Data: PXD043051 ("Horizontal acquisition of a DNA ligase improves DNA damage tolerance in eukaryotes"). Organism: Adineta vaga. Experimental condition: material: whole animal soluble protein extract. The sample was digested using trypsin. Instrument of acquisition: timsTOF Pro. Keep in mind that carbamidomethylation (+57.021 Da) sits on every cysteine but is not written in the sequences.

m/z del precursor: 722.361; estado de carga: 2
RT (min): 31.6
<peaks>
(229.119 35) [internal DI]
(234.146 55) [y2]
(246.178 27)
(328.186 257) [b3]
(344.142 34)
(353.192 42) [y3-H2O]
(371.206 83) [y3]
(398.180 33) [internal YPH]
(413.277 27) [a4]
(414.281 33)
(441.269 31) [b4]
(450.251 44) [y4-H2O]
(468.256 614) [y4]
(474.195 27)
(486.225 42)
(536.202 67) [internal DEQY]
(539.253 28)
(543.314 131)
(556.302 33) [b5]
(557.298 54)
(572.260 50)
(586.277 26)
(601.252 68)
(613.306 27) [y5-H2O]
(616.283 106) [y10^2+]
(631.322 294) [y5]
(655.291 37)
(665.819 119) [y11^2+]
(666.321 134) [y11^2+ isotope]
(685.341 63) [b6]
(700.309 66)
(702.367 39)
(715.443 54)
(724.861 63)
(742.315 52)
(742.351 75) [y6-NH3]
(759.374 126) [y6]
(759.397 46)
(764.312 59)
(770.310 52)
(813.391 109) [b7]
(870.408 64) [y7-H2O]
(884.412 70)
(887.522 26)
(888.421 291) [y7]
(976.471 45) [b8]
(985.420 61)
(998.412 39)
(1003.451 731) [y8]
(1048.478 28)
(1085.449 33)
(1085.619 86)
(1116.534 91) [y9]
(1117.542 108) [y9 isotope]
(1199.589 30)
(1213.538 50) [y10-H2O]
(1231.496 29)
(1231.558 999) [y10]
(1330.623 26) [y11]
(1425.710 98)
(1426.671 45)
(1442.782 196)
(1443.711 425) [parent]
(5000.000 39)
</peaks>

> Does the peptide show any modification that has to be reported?
No, there is none to report.

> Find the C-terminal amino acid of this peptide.
Lysine (K)

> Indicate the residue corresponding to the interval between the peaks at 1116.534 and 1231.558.
Peak-to-peak difference 115.024; matches aspartate (D), residue mass 115.027.

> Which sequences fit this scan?
#1 LVDIDEQYPHSK (secure, 99%)

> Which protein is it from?
Trafficking protein particle complex subunit 11 domain-containing protein (EDS130_LOCUS1412, A0A813XF91, Adineta ricciae), residues 52 to 63 (not unique: other genes encoding it, 1).

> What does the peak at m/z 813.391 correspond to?
The ion observed at m/z 813.391 is b7. It represents the first 7 residues (LVDIDEQ), charge 1+.

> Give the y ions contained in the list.
y2, y3, y4, y5, y6, y7, y8, y9, y10 and y11.